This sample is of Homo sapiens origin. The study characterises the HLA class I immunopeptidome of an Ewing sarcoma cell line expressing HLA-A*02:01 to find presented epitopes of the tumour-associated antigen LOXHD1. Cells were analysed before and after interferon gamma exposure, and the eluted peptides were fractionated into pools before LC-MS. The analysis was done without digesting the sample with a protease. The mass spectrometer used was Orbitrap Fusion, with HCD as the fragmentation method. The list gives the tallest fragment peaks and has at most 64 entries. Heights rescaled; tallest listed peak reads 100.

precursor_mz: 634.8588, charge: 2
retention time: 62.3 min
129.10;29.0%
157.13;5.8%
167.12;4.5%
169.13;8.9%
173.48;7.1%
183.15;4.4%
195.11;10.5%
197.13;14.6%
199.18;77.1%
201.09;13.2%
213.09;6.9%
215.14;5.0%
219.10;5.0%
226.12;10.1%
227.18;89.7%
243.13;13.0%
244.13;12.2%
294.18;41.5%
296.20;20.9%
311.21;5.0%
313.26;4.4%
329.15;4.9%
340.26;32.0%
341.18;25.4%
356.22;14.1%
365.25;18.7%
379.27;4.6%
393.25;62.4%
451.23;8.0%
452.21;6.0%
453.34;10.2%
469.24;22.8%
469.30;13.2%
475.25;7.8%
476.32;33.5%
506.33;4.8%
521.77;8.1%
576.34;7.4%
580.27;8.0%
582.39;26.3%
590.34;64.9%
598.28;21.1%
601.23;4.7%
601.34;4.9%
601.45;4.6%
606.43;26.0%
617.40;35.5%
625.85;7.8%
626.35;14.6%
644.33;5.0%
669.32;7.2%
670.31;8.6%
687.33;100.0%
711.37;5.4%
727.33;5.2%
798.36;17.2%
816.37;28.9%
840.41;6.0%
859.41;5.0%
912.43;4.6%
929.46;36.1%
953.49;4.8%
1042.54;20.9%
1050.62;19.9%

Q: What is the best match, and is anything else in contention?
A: LLILEPDKQEA (confidence 0.99)

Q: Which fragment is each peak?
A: a2 (199.18), y2-H2O (201.09), internal PD (213.09), internal LE-CO (215.14), y2 (219.10), b2 (227.18), internal LE (243.13), internal DK (244.13), y3-H2O (329.15), b3 (340.26), internal PDK (341.18), internal ILE (356.22), b4 (453.34), internal PDKQ (469.24), internal LILE (469.30), y4 (475.25), y9 2+ (521.77), b5 (582.39), b10 2+ (590.34), internal PDKQE (598.28), precursor-H2O 2+ (625.85), precursor-NH3 2+ (626.35), y6-H2O (669.32), y6-NH3 (670.31), y6 (687.33), y7-H2O (798.36), y7 (816.37), y8-NH3 (912.43), y8 (929.46), y9 (1042.54), b9 (1050.62)

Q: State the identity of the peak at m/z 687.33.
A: The peak at m/z 687.33 is assigned to y6, which represents the last 6 residues (PDKQEA), charge 1+.